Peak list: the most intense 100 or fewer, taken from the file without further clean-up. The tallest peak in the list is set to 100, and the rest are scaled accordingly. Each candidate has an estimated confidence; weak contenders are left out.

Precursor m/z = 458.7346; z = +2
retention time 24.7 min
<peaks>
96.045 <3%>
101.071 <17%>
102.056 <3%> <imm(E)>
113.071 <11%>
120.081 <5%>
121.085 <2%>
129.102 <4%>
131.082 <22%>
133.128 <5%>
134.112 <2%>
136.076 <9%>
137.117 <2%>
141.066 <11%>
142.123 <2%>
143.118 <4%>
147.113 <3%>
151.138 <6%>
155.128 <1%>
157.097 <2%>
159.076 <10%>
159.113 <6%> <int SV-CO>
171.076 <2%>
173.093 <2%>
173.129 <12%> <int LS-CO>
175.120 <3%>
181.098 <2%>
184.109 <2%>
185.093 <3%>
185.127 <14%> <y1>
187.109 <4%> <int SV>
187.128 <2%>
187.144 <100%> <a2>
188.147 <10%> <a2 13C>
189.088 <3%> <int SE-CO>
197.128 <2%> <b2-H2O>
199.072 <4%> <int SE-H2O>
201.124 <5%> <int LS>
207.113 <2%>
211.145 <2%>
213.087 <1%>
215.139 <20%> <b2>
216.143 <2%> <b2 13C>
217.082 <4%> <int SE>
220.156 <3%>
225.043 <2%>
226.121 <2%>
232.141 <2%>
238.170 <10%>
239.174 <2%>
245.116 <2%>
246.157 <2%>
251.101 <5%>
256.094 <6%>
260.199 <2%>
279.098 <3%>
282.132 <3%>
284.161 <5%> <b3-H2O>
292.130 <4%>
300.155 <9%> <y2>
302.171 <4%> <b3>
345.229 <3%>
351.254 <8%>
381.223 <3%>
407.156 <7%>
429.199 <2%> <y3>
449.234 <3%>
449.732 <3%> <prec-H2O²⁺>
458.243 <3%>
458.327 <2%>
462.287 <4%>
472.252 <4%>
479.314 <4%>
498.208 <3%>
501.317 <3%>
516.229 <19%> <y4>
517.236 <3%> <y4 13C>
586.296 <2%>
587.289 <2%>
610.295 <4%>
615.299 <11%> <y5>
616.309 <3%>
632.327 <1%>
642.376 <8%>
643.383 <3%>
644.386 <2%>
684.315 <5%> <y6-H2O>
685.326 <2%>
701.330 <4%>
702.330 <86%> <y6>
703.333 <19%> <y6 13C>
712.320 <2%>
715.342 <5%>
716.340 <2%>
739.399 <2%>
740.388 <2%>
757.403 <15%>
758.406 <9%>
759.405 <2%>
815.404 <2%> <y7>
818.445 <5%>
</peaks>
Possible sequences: {"TLSVSEDR(+10)": "99%"}
Mods: a heavy SILAC label on R8 | Mass error: +1.0 ppm | Share of listed intensity explained: 53% | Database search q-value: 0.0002 | From protein: F-box/WD repeat-containing protein 2 (FBXW2, Q9UKT8) | Protein positions: 317-324 | Taxon: Homo sapiens | Observed mass: 915.455 Da

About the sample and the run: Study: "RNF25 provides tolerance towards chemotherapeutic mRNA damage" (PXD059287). Derived from Homo sapiens. Sample conditions: strain: HAP1; material: cells; dose: 5 µM; time: 4 hours; extract: diGly (ubiquitin remnant) peptide enrichment. For digestion, trypsin was used. The mass spectrometer used was Q Exactive Plus, with HCD as the fragmentation method.